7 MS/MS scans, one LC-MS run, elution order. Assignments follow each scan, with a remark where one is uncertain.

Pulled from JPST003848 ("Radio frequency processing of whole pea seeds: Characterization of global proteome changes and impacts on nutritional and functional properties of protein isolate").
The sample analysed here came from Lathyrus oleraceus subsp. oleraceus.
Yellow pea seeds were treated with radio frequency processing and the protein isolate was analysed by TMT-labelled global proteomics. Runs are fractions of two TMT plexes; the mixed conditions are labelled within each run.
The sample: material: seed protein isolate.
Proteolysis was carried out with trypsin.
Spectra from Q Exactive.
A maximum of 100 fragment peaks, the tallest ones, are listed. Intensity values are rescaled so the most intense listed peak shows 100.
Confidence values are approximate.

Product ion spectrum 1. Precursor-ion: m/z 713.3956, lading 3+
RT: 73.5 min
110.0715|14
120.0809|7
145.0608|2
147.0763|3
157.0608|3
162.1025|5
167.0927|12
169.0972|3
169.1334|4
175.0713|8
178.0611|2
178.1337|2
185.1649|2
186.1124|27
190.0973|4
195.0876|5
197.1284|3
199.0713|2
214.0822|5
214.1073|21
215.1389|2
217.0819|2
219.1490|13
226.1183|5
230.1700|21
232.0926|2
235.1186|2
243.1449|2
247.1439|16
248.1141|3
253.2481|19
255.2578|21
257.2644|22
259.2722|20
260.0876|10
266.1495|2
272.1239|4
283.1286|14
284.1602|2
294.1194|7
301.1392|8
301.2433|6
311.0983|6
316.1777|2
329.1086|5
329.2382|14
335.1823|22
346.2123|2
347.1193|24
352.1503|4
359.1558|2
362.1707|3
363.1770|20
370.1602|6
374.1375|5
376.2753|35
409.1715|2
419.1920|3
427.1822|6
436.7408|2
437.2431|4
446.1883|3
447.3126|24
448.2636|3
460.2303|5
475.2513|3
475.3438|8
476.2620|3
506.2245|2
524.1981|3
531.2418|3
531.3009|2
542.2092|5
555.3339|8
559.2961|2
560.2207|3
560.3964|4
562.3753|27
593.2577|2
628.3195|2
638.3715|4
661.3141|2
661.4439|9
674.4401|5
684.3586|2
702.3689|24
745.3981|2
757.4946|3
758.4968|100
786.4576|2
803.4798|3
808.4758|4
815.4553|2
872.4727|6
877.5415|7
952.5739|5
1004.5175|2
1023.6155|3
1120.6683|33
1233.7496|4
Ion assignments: 376.2753 = y1, 447.3126 = y2, 702.3689 = b4, 230.1700 = whole tag, 329.2382 = b1, 555.3339 = b3, 872.4727 = b6, 301.2433 = a1, 674.4401 = y4, 560.3964 = y3, 808.4758 = b6-CH4SO, 638.3715 = b4-CH4SO, 803.4798 = y5, 786.4576 = y5-NH3, 815.4553 = b5, 684.3586 = b4-H2O
Match: [+229.1629]-VPEM[+15.9949]IGMSELENLAK[+229.1629] at M+3 [0.98]
Share of listed intensity explained: 20%
Order taken from the database: P2-E3, M7-L10

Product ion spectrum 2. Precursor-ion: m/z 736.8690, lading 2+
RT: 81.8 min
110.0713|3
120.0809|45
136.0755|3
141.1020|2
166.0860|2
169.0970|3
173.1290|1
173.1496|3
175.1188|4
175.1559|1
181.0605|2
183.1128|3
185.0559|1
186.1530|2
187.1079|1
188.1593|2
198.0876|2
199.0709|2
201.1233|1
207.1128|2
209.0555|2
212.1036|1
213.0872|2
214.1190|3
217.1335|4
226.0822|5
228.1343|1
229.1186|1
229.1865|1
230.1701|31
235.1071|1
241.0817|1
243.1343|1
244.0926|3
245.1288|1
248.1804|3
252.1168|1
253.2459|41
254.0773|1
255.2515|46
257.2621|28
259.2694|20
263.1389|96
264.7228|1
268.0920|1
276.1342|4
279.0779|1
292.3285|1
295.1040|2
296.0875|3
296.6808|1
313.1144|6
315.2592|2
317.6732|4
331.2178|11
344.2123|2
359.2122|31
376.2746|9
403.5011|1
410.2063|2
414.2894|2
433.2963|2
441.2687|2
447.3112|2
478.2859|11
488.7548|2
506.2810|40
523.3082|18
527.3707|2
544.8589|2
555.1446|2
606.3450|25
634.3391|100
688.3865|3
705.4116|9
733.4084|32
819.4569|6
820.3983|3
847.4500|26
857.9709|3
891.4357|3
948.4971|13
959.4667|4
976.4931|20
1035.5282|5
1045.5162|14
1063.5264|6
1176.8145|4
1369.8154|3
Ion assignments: 634.3391 = b3, 263.1389 = y2, 120.0809 = immonium F, 506.2810 = b2, 733.4084 = b4, 230.1701 = whole tag, 359.2122 = b1, 847.4500 = b5, 606.3450 = a3, 976.4931 = b6, 1045.5162 = b7-H2O, 948.4971 = a6, 478.2859 = a2, 331.2178 = a1, 705.4116 = a4, 819.4569 = a5, 1063.5264 = b7, 1035.5282 = a7, 226.0822 = internal NE-H2O, 959.4667 = b6-NH3, 276.1342 = internal FQ, 214.1190 = internal VN, 244.0926 = internal NE, 410.2063 = y3, 207.1128 = internal SF-CO, 166.0860 = y1, 245.1288 = y2-H2O, 228.1343 = internal QV, 235.1071 = internal SF
Match: [+229.1629]-EFQVNESFPF [0.99]
Share of listed intensity explained: 66%
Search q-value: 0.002
Peptide ends: one end was not made by the enzyme
Order taken from the database: none

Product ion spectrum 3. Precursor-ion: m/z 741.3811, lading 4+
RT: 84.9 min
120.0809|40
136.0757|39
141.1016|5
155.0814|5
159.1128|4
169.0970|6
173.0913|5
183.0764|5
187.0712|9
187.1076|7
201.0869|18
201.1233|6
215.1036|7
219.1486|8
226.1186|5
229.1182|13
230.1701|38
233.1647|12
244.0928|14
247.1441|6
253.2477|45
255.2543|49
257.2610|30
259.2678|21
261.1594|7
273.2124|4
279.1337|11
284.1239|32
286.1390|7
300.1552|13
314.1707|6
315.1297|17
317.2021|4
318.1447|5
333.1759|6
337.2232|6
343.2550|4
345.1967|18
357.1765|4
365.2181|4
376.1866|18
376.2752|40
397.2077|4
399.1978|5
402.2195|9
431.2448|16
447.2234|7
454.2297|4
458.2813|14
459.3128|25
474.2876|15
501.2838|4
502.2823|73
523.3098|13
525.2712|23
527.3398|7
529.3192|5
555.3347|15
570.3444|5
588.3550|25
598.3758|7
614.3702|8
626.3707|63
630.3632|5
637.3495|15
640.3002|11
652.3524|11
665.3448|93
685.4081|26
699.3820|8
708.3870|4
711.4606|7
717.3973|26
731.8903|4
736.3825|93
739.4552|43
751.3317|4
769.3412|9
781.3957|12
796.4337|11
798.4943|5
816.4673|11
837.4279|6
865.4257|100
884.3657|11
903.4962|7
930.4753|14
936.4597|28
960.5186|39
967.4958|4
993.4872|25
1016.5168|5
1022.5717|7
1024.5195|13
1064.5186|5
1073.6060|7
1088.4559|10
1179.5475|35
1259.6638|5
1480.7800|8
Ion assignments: 865.4257 = b6, 665.3448 = b4, 736.3825 = b5, 502.2823 = b3, 376.2752 = y1, 120.0809 = immonium F, 960.5186 = y7-CH4SO, 136.0757 = immonium Y, 230.1701 = whole tag, 1179.5475 = b10, 936.4597 = b7, 717.3973 = y4-CH4SO, 993.4872 = b8, 459.3128 = y2-CH4SO, 588.3550 = y3-CH4SO, 376.1866 = internal FID, 315.1297 = internal AGAD, 431.2448 = b2, 474.2876 = a3, 637.3495 = a4, 244.0928 = internal GAD, 523.3098 = y2, 300.1552 = internal IDA, 1024.5195 = y7, 781.3957 = y4, 816.4673 = y5-CH4SO, 652.3524 = y3, 1073.6060 = y8-CH4SO, 286.1390 = internal ADV, 903.4962 = y6-CH4SO, 447.2234 = internal FIDA, 837.4279 = a6, 314.1707 = internal DVV, 1259.6638 = y10-CH4SO, 1064.5186 = b9, 967.4958 = y6, 357.1765 = internal DALG, 317.2021 = b1, 708.3870 = a5
Match: [+229.1629]-SNAYAEAGADVVFIDALGSVEEM[+15.9949]K[+229.1629] at M+2 [0.99]
Share of listed intensity explained: 57%
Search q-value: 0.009
Order taken from the database: V11-L17, S19-V20

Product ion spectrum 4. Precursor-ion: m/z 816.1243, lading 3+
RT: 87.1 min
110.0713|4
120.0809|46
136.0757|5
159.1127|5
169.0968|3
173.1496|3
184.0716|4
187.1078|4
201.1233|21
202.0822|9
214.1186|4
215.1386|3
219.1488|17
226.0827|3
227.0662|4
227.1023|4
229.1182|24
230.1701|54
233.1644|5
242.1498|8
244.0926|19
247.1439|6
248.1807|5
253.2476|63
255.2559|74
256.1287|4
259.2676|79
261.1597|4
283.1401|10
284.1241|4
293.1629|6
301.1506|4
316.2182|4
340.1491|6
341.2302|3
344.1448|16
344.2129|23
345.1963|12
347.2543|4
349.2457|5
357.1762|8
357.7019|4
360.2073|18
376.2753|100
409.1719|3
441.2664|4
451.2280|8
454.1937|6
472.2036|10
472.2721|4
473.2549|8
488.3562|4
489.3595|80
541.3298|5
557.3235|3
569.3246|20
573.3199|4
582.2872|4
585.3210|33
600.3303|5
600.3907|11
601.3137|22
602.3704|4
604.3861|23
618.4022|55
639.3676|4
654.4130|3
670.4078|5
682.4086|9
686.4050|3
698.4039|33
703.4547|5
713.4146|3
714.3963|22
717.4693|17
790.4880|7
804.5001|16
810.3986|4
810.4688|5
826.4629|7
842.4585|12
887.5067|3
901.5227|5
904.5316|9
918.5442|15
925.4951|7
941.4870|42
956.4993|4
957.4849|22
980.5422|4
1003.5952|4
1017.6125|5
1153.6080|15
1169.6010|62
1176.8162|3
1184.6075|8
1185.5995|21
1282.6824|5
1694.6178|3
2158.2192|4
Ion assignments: 376.2753 = y1, 489.3595 = y2, 1169.6010 = b8, 618.4022 = y3, 230.1701 = whole tag, 120.0809 = immonium F, 941.4870 = b6, 585.3210 = b3, 698.4039 = b4, 344.2129 = b1, 717.4693 = y4, 344.1448 = internal DLD, 804.5001 = y5, 918.5442 = y6, 600.3907 = y3-H2O, 283.1401 = internal VNS-H2O, 472.2036 = internal QDLD, 357.1762 = internal LQD, 826.4629 = b5, 901.5227 = y6-NH3, 1017.6125 = y7, 670.4078 = a4, 1282.6824 = b9, 301.1506 = internal VNS, 316.2182 = a1, 557.3235 = a3
Match: [+229.1629]-NP[+15.9949]QLQDLDIFVNSVEIK[+229.1629] [0.60]

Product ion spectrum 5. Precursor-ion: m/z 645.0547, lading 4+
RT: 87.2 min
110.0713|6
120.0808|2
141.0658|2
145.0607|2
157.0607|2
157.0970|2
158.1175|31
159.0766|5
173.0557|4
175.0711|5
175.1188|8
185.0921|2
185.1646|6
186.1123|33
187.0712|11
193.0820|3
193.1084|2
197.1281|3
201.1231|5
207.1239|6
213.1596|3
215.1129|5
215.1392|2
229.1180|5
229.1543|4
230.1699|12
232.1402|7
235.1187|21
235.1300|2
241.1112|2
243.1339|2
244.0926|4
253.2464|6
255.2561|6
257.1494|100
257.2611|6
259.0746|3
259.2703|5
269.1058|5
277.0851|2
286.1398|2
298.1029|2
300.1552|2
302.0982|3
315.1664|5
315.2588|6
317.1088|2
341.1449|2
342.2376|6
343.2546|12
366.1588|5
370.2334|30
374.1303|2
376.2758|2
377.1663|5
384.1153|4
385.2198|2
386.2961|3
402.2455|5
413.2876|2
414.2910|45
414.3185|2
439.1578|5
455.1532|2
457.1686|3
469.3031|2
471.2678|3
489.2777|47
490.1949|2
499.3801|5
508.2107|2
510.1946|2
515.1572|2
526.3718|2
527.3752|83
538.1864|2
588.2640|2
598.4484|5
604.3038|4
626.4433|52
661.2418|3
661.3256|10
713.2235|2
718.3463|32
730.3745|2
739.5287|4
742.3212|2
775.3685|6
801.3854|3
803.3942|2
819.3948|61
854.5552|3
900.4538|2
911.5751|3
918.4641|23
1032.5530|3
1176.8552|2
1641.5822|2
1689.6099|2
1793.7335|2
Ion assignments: 527.3752 = b3, 626.4433 = b4, 414.2910 = b2, 230.1699 = whole tag, 343.2546 = b1, 315.2588 = a1, 110.0713 = immonium H, 366.1588 = internal PHM, 499.3801 = a3, 377.1663 = y4, 598.4484 = a4, 175.0711 = y2-H2O, 384.1153 = internal C[+45.9877]PH, 739.5287 = b5, 244.0926 = internal GEG, 193.0820 = y2, 386.2961 = a2, 854.5552 = b6, 302.0982 = internal DGE, 911.5751 = b7, 455.1532 = internal AC[+45.9877]PH, 742.3212 = y7, 286.1398 = internal IDG, 508.2107 = y5, 300.1552 = internal GEL, 515.1572 = internal C[+45.9877]PHM, 490.1949 = y5-H2O
Match: [+229.1629]-IALVIDGEGELEM[+15.9949]AC[+45.9877]PHMPSSS [0.90]

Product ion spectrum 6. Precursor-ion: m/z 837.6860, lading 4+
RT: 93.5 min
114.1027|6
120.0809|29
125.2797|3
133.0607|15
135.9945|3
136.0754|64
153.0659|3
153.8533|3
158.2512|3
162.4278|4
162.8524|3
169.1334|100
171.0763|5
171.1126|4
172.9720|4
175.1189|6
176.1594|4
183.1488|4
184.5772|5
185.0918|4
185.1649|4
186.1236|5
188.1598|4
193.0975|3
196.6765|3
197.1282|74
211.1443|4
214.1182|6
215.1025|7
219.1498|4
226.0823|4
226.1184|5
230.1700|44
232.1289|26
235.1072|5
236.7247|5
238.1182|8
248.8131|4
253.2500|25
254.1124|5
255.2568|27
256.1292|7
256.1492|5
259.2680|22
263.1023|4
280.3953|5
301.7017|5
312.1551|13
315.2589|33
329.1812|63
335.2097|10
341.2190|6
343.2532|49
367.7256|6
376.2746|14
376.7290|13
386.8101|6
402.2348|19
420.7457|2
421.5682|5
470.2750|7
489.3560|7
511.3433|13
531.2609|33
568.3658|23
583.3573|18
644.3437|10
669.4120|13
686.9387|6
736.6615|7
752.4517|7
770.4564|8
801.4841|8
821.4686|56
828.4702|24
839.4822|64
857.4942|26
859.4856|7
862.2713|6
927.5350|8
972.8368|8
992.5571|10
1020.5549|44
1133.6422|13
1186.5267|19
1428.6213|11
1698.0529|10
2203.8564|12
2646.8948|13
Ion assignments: 136.0754 = immonium Y, 839.4822 = b7-H2O, 329.1812 = y3, 343.2532 = b1, 230.1700 = whole tag, 1020.5549 = b8, 315.2589 = a1, 120.0809 = immonium F, 857.4942 = b7, 232.1289 = y2, 568.3658 = b4, 133.0607 = y1, 669.4120 = b5, 1133.6422 = b9, 511.3433 = b3, 312.1551 = y3-NH3, 992.5571 = a8, 770.4564 = b6, 215.1025 = y2-NH3, 470.2750 = internal RVVD, 752.4517 = b6-H2O, 214.1182 = y2-H2O, 226.1184 = internal PAG
Match: [+229.1629]-IPAGTTSYLVNQDDEEDLRVVDFVIPVN [0.90]
Share of listed intensity explained: 44%
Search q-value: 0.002
Peptide ends: one end was not made by the enzyme
Order taken from the database: P2-A3, V10-I25

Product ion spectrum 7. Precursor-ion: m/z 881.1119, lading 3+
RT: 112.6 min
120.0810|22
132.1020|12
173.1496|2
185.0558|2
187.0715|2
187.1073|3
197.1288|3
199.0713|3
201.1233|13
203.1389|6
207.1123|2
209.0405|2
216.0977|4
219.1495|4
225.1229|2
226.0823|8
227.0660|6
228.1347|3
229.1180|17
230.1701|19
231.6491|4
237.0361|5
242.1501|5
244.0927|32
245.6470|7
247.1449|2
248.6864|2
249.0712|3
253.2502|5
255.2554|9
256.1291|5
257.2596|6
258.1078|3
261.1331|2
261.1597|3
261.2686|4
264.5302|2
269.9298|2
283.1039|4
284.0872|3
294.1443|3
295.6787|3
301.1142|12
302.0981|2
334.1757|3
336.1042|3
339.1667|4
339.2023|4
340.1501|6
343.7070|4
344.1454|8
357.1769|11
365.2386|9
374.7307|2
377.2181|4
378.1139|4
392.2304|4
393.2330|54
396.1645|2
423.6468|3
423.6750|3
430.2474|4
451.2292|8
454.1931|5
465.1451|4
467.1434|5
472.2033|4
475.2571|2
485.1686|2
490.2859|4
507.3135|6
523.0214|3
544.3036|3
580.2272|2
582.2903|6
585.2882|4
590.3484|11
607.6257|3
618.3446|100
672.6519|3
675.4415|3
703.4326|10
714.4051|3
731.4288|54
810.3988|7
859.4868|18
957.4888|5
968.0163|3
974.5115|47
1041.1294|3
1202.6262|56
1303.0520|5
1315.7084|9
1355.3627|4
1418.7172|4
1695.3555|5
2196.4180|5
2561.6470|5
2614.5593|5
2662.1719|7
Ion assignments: 618.3446 = b3, 1202.6262 = b8, 731.4288 = b4, 393.2330 = b1, 974.5115 = b6, 244.0927 = internal QD, 120.0810 = immonium F, 230.1701 = whole tag, 859.4868 = b5, 229.1180 = internal DL, 201.1233 = internal DL-CO, 132.1020 = y1, 301.1142 = internal NEG, 357.1769 = internal LQD, 590.3484 = a3, 703.4326 = a4, 365.2386 = a1, 1315.7084 = b9, 344.1454 = internal DLD, 582.2903 = internal PQLQD, 203.1389 = y2, 957.4888 = b6-NH3, 237.0361 = internal SC[+45.9877], 242.1501 = y3-H2O, 490.2859 = b2, 216.0977 = internal QD-CO, 219.1495 = internal FV-CO, 283.1039 = internal NEG-H2O, 465.1451 = internal SC[+45.9877]VE, 378.1139 = internal C[+45.9877]VE, 472.2033 = internal QDLD, 339.2023 = internal PQL, 336.1042 = internal VSC[+45.9877], 334.1757 = internal FVS, 714.4051 = b4-NH3, 261.1597 = internal LF, 187.1073 = internal VS, 258.1078 = internal EGA, 228.1347 = internal IN, 249.0712 = internal C[+45.9877]V, 475.2571 = internal DLFV, 247.1449 = internal FV, 209.0405 = internal SC[+45.9877]-CO, 187.0715 = internal EG
Match: [+229.1629]-YPQLQDLDLFVSC[+45.9877]VEINEGAL [0.90]